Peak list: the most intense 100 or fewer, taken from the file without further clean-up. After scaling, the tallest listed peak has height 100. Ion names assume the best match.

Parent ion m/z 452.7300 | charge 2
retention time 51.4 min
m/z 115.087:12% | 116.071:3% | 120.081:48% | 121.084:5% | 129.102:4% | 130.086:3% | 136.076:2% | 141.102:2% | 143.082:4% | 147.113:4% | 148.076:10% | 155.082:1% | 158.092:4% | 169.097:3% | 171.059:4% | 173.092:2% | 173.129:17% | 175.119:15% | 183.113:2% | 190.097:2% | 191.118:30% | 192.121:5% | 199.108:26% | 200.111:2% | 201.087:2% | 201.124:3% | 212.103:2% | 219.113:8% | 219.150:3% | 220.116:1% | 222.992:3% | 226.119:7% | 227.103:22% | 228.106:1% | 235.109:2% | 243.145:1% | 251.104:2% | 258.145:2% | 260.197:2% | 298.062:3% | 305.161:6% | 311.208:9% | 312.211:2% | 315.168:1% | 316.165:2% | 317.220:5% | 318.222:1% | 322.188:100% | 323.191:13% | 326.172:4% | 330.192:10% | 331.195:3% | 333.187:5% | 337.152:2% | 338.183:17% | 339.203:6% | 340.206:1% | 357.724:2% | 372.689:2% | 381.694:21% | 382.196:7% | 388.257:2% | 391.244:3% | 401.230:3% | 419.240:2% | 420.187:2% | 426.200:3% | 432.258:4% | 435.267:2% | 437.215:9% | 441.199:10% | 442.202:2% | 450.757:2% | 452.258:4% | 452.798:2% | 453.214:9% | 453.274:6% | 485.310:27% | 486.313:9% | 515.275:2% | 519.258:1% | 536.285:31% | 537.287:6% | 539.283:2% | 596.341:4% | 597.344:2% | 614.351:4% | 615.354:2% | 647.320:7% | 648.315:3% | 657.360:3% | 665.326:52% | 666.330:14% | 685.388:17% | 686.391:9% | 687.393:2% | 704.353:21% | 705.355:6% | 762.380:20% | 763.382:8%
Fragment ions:
175.119 y1 +R
322.188 y2 +F
437.215 y3 +D
536.285 y4 +V
665.326 y5 +E
762.380 y6 +P
381.694 y6²⁺
143.082 b2 +AA
158.092 y1-NH3
305.161 y2-NH3
420.187 y3-NH3
519.258 y4-NH3
647.320 y5-H2O
372.689 y6-H2O²⁺
115.087 a2
141.102 internal-AP-CO
169.097 internal-AP
199.108 internal-PE-CO
227.103 internal-PE
326.172 internal-PEV
441.199 internal-PEVD
120.081 F immonium
121.084 F immonium isotope
200.111 internal-PE-CO isotope
228.106 internal-PE isotope
323.191 y2 isotope
382.196 y6²⁺ isotope
442.202 internal-PEVD isotope
537.287 y4 isotope
666.330 y5 isotope
763.382 y6 isotope
Call: AAPEVDFR - 99%
Theoretical neutral mass: 903.4450 Da; Bonds covered: 6 of 7; From protein: Quinolinate synthase (nadA, P9WJK1); Species: Mycobacterium tuberculosis; Measured neutral mass: 903.445 Da; Order not fixed by the main ion series: none
Likely co-fragmented peptide: AFAEPAGIK (2+), giving y1 147.113, b2 219.113, y2 260.197, y3 317.220, y4 388.257, y5 485.310, y6 614.351, y7 685.388

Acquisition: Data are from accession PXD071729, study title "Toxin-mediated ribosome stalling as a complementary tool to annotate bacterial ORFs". Sample: Mycobacterium tuberculosis H37Rv. Digestion enzyme: trypsin. The mass spectrometer used for acquisition was Orbitrap Eclipse.